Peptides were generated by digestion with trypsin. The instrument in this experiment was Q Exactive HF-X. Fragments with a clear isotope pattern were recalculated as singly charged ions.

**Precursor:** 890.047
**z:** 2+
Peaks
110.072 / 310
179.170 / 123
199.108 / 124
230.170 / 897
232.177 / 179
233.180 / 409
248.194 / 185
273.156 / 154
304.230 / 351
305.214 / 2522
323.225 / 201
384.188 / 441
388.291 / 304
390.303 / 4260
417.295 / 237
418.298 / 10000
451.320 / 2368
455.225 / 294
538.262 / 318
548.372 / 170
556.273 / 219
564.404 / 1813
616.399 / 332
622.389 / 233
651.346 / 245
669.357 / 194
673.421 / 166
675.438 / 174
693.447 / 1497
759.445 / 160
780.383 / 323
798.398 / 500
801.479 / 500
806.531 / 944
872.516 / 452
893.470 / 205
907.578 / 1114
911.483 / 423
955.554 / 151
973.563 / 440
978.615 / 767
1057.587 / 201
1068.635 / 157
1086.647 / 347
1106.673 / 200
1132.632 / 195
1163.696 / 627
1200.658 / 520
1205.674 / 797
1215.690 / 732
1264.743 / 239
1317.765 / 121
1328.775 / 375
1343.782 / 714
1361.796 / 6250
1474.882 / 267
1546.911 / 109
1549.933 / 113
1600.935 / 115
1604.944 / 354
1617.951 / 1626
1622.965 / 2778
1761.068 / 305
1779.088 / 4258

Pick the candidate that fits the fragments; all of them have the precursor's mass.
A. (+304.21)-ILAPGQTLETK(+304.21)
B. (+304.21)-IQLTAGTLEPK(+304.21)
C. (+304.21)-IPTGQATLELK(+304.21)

Which one? C, (+304.21)-IPTGQATLELK(+304.21).

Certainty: high
Explained peaks:
int PT: 199.108
whole tag: 305.214
int PTGQ: 384.188
a1: 390.303
b1: 418.298
y1: 451.320
int PTGQA: 455.225
int PTGQAT: 556.273
y2: 564.404
b3: 616.399
b4: 673.421
y3-H2O: 675.438
y3: 693.447
b5: 801.479
y4: 806.531
b6: 872.516
y5: 907.578
b7-H2O: 955.554
b7: 973.563
y6: 978.615
b8-H2O: 1068.635
b8: 1086.647
y7: 1106.673
y8: 1163.696
b9: 1215.690
y9: 1264.743
b10: 1328.775
y10-H2O: 1343.782
y10: 1361.796
precursor: 1779.088